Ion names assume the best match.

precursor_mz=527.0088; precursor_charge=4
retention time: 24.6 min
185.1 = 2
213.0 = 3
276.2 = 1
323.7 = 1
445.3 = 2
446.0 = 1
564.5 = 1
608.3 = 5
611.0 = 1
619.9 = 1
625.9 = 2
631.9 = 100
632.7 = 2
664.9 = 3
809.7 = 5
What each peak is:
213.0  b2
608.3  y16+++
631.9  y17+++
664.9  y18+++
Likeliest peptide: LVAMEKPASTNSDDVRDEK
Confidence: 90%
Modified residues: none
Theoretical neutral mass: 2104.0106 Da
Share of listed intensity explained: 84%
Bond coverage: 3 of 18
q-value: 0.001
Species: Homo sapiens
Termini: one end was not made by the enzyme
Order not shown by the fragments: M4-K19

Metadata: The specimen is from Homo sapiens. Sample conditions: genotype: G6PD site-specific acetyl-lysine K497; extract: in-gel trypsin digest of G6PD band. The proteins were cleaved with trypsin. Peptides were fragmented with CID and the spectra were recorded on LTQ Orbitrap. Fragments were measured at unit resolution, so match them within 0.5 m/z.